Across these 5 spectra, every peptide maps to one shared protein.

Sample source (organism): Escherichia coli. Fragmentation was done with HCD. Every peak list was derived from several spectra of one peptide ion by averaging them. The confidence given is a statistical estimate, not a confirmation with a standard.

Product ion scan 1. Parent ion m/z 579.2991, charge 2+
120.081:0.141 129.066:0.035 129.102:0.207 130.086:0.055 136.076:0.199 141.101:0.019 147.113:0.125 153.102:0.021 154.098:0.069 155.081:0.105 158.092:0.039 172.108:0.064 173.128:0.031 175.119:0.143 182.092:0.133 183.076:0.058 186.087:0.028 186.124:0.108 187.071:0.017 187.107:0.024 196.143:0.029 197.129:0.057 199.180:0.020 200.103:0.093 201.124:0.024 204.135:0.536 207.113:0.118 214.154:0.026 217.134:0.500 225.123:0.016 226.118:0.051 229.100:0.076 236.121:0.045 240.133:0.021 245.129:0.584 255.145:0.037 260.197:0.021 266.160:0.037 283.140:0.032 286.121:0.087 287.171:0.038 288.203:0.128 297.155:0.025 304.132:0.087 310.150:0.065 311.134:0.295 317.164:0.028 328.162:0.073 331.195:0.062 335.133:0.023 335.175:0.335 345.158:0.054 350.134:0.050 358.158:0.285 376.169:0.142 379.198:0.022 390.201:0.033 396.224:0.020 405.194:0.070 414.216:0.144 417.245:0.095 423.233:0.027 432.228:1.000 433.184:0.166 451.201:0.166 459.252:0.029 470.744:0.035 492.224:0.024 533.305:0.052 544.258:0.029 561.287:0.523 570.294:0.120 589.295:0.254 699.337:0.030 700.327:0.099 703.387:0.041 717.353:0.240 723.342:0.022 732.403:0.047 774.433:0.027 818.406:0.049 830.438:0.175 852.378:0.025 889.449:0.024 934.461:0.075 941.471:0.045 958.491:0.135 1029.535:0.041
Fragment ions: [(158.09, "y1-NH3"), (172.11, "a2"), (175.12, "y1"), (182.09, "b2-H2O"), (183.08, "b2-NH3"), (200.10, "b2"), (288.20, "y2"), (310.15, "b3-H2O"), (311.13, "b3-NH3"), (328.16, "b3"), (358.16, "internal DEI"), (417.25, "y3"), (423.23, "b4-H2O"), (470.74, "y8-H2O^2"), (570.29, "prec-H2O^2"), (589.30, "y5"), (699.34, "y6-H2O"), (700.33, "y6-NH3"), (717.35, "y6"), (723.34, "b7-H2O"), (830.44, "y7"), (852.38, "b8-H2O"), (941.47, "y8-NH3"), (958.49, "y8"), (1029.54, "y9")]
Candidates:
1) QAQIQGDEIR, probability 99%

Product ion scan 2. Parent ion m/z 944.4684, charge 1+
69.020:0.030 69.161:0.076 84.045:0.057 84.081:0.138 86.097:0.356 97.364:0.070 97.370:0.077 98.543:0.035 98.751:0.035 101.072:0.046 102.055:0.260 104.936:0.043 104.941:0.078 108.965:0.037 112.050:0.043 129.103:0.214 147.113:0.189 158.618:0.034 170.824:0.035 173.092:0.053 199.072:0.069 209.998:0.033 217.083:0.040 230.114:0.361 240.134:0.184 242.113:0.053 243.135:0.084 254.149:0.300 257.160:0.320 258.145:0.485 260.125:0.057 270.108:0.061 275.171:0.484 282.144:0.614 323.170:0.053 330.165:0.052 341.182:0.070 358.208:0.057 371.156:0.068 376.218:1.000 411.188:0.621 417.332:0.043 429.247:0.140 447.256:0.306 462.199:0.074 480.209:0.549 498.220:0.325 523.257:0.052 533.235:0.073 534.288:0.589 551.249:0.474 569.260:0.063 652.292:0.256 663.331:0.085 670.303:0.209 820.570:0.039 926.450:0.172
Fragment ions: [(84.05, "a1"), (84.08, "imm K-NH3"), (86.10, "imm L/I"), (101.07, "imm Q"), (102.06, "imm E"), (129.10, "y1-H2O"), (147.11, "y1"), (173.09, "internal AT"), (199.07, "internal ES-H2O"), (217.08, "internal ES"), (230.11, "internal TQ"), (242.11, "internal SAT-H2O"), (243.14, "internal IE"), (254.15, "a3"), (257.16, "y2-H2O"), (260.13, "internal SAT"), (275.17, "y2"), (282.14, "b3"), (330.17, "internal IES"), (358.21, "y3-H2O"), (376.22, "y3"), (411.19, "b4"), (429.25, "y4-H2O"), (447.26, "y4"), (480.21, "b5-H2O"), (498.22, "b5"), (534.29, "y5"), (551.25, "b6-H2O"), (569.26, "b6"), (652.29, "b7-H2O"), (663.33, "y6"), (670.30, "b7"), (926.45, "prec-H2O")]
Candidates:
1) Q(pyro)GIESATQK, probability 99%

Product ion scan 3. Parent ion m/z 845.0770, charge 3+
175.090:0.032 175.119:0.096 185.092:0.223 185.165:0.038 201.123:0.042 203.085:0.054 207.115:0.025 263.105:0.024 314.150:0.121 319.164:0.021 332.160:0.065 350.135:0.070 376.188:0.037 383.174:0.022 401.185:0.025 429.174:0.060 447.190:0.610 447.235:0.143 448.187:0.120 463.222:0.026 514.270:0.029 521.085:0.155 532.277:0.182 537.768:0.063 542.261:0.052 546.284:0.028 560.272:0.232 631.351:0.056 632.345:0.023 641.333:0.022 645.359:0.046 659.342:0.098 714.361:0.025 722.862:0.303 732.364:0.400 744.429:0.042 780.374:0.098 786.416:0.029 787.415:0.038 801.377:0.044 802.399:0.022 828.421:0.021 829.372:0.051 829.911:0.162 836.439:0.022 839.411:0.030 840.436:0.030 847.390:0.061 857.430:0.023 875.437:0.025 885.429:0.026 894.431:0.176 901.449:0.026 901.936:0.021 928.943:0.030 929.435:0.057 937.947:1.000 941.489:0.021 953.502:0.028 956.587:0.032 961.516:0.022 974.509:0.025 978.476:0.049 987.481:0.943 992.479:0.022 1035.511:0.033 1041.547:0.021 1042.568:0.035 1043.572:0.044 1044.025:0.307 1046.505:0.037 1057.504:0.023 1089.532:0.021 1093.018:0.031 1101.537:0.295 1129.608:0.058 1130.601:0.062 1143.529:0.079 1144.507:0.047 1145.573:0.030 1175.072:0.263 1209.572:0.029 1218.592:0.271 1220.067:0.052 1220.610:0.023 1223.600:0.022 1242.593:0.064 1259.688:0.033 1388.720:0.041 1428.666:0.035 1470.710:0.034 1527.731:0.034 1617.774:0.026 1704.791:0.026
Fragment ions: [(175.12, "y1"), (185.09, "b2"), (263.11, "internal FD"), (314.15, "b3-H2O"), (332.16, "b3"), (350.14, "internal SFD"), (376.19, "internal FDI"), (429.17, "b4-H2O"), (447.19, "b4"), (447.24, "y4"), (448.19, "b4 iso1"), (463.22, "internal SFDI"), (532.28, "a5"), (537.77, "y10^2"), (542.26, "b5-H2O"), (560.27, "b5"), (631.35, "a6"), (632.35, "a6 iso1"), (641.33, "b6-H2O"), (659.34, "b6"), (714.36, "y7-H2O"), (722.86, "y13^2"), (732.36, "y7"), (780.37, "y14^2"), (829.91, "y15^2"), (839.41, "prec-NH3^3"), (847.39, "y8"), (885.43, "y16-H2O^2"), (894.43, "y16^2"), (928.94, "y17-H2O^2"), (929.44, "y17-NH3^2"), (937.95, "y17^2"), (978.48, "y18-H2O^2"), (987.48, "y18^2"), (1057.50, "y10-NH3"), (1093.02, "y20-NH3^2"), (1101.54, "y20^2"), (1175.07, "y21^2"), (1209.57, "y22-H2O^2"), (1218.59, "y22^2")]
Candidates:
1) PSFDIVSEVDLQEARN(deam)AVDNASR, probability 98%

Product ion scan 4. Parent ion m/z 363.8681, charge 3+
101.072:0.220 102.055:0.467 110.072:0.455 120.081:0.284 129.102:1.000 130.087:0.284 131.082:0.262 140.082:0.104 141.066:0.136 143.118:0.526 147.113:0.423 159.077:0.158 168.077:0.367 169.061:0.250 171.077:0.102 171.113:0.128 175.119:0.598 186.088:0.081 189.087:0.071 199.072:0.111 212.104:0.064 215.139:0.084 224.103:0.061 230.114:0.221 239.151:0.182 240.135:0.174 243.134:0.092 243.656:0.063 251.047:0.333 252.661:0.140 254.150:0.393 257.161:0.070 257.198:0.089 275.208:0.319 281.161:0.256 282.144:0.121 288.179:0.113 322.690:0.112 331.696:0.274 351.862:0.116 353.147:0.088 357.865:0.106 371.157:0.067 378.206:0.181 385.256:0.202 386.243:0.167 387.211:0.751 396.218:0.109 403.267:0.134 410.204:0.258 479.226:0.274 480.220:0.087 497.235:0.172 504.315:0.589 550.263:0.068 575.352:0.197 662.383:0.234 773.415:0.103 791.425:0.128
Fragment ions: [(101.07, "a1"), (102.06, "imm E"), (129.10, "y1-H2O"), (130.09, "y1-NH3"), (131.08, "internal SA-CO"), (141.07, "internal SA-H2O"), (143.12, "internal GI-CO"), (147.11, "y1"), (159.08, "internal SA"), (168.08, "b2-H2O"), (169.06, "b2-NH3"), (171.11, "internal GI"), (186.09, "b2"), (212.10, "internal TQ-H2O"), (215.14, "internal IE-CO"), (230.11, "internal TQ"), (243.13, "internal IE"), (243.66, "y4-H2O^2"), (252.66, "y4^2"), (257.16, "internal QK"), (257.20, "y2-H2O"), (275.21, "y2"), (281.16, "b3-H2O"), (282.14, "b3-NH3"), (288.18, "y5^2"), (322.69, "y6-H2O^2"), (331.70, "y6^2"), (357.87, "prec-H2O^3"), (385.26, "y3-H2O"), (386.24, "y3-NH3"), (387.21, "y7-H2O^2"), (396.22, "y7^2"), (403.27, "y3"), (410.20, "b4-H2O"), (497.24, "b5-H2O"), (504.32, "y4"), (575.35, "y5"), (662.38, "y6"), (773.42, "y7-H2O"), (791.43, "y7")]
Candidates:
1) QGIESATQKK, probability 99%

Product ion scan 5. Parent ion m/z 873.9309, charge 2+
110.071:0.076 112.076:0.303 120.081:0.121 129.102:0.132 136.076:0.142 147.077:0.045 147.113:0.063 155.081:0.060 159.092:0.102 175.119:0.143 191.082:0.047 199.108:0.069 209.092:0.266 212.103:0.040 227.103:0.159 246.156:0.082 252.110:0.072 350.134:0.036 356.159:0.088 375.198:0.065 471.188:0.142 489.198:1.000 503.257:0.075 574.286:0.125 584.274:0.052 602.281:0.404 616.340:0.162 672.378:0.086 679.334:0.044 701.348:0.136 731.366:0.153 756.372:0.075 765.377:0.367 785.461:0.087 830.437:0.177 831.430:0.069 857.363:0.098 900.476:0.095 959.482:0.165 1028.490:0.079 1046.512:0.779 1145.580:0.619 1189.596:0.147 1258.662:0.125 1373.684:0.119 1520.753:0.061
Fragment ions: [(112.08, "a1"), (120.08, "imm F"), (175.12, "y1"), (199.11, "a2"), (209.09, "b2-H2O"), (227.10, "b2"), (246.16, "y2"), (350.13, "internal SFD"), (356.16, "b3-H2O"), (375.20, "y3"), (471.19, "b4-H2O"), (489.20, "b4"), (503.26, "y4"), (574.29, "a5"), (584.27, "b5-H2O"), (602.28, "b5"), (616.34, "y5"), (701.35, "b6"), (731.37, "y6"), (830.44, "y7"), (831.43, "y7 iso1"), (959.48, "y8"), (1046.51, "y9"), (1145.58, "y10"), (1258.66, "y11"), (1373.68, "y12"), (1520.75, "y13")]
Candidates:
1) (ac)-PSFDIVSEVDLQEAR, probability 99%

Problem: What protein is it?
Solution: Nucleotide-binding protein YajQ (yajQ, P0A8E7).

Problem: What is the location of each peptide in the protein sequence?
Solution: PSFDIVSEVDLQEAR (2-16), PSFDIVSEVDLQEARNAVDNASR (2-24), QGIESATQK (100-108), QGIESATQKK (100-109), QAQIQGDEIR (122-131).

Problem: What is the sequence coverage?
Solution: Of the 163 residues in the protein, the peptides cover 43, or 26%.